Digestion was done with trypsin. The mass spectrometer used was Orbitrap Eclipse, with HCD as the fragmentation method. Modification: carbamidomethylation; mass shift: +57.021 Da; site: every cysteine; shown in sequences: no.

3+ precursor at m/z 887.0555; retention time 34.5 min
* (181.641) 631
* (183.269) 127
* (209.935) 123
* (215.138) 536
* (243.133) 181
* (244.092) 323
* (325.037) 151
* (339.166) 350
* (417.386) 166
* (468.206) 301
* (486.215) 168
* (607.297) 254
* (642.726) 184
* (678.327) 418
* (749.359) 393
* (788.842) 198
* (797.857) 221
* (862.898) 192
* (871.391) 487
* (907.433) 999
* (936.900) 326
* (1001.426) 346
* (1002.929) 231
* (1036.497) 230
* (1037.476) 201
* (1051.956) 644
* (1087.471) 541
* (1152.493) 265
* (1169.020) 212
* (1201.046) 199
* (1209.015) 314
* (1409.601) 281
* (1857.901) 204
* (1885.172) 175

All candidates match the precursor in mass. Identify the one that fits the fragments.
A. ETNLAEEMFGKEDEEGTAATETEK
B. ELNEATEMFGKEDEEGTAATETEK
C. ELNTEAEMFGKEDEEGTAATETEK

B; ELNEATEMFGKEDEEGTAATETEK.

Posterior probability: 0.99
Fragment annotation: 215.138 [a2], 243.133 [b2], 244.092 [internal NE], 339.166 [b3-H2O], 468.206 [b4-H2O], 486.215 [b4], 607.297 [y5], 678.327 [y6], 749.359 [y7], 788.842 [y15-H2O^2], 797.857 [y15^2], 871.391 [y16^2], 907.433 [y9], 936.900 [y17^2], 1001.426 [y18^2], 1051.956 [y19^2], 1087.471 [y20^2], 1209.015 [y22^2], 1409.601 [y13]